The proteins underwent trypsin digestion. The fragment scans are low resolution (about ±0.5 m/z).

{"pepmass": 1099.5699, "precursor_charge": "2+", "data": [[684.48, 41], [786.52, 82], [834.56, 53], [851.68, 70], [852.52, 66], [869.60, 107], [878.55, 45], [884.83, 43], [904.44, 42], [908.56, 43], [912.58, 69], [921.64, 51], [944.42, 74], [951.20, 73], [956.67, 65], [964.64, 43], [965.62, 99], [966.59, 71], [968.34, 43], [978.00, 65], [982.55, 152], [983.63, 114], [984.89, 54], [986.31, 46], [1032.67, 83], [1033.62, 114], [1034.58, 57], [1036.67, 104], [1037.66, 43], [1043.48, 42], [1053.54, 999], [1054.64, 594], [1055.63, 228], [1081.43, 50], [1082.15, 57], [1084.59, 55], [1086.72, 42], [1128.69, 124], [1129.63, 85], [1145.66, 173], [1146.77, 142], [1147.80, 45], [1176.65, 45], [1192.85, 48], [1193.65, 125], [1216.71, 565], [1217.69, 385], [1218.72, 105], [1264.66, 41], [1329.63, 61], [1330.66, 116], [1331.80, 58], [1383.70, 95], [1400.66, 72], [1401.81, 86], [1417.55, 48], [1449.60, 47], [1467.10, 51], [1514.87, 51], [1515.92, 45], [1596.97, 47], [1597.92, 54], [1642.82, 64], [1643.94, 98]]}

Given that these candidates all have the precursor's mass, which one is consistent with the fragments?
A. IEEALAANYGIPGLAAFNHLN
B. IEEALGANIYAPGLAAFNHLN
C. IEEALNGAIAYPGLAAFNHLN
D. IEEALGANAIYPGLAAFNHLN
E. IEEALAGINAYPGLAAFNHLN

Which one? D, IEEALGANAIYPGLAAFNHLN. b and y ions matched in the spectrum: 9 for A, 11 for B, 11 for C, 15 for D and 13 for E.

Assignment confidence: 99%
Assigned peaks: 786.52: y7, 956.67: y9, 1053.54: y10, 1216.71: y11, 1514.87: y14, 1642.82: y16, 878.55: y17²⁺, 684.48: b7, 869.60: b9, 982.55: b10, 1145.66: b11, 1033.62: b20²⁺, 1036.67: y10-NH3, 1383.70: y13-NH3, 964.64: b10-H2O, 965.62: b10-NH3, 1128.69: b11-NH3, 966.59: b10-NH3 isotope, 983.63: b10 isotope, 1037.66: y10-NH3 isotope, 1054.64: y10 isotope, 1129.63: b11-NH3 isotope, 1146.77: b11 isotope, 1217.69: y11 isotope, 1515.92: y14 isotope